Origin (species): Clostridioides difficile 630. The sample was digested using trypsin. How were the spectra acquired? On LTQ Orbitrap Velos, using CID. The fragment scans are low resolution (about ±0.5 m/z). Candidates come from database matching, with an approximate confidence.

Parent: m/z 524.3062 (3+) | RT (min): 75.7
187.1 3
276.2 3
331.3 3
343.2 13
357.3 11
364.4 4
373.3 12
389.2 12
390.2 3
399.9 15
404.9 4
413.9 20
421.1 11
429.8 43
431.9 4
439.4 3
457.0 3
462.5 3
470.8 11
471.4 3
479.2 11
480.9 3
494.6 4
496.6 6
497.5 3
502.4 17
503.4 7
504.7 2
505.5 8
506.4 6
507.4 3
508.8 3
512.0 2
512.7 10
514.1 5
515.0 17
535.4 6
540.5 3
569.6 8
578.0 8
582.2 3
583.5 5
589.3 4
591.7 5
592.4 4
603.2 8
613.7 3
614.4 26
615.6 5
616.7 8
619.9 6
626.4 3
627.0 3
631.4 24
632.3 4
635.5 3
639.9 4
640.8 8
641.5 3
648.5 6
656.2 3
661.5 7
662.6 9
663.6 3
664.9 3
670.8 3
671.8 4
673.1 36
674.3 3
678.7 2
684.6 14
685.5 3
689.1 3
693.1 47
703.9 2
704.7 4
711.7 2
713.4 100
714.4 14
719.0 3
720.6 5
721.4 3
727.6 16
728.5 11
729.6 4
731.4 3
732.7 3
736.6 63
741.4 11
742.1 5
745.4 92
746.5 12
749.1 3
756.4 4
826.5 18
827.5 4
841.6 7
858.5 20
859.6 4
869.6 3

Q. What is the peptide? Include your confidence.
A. VSDKLAVINELLEK
Certainty: 99%
Competing matches: -

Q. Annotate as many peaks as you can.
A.
ion	m/z
b2	187.1
y2	276.2
b7^2	357.3
y6^2	373.3
y3	389.2
y3 iso1	390.2
b8^2	413.9
y7^2	429.8
y8^2	479.2
y4	502.4
y4 iso1	503.4
y9^2	515.0
b6	614.4
b6 iso1	615.6
y5	631.4
y5 iso1	632.3
y12^2	693.1
b7	713.4
b7 iso1	714.4
y13^2	736.6
y6	745.4
y6 iso1	746.5
b8	826.5
b8 iso1	827.5
y7	858.5
y7 iso1	859.6

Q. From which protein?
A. Phosphoglycerate kinase (pgk, Q181T8), residues 204 to 217.

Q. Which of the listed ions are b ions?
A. b2, b6, b7 and b8.

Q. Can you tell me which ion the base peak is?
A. The signal at m/z 713.4 corresponds to b7, namely the first 7 residues (VSDKLAV), charge 1+.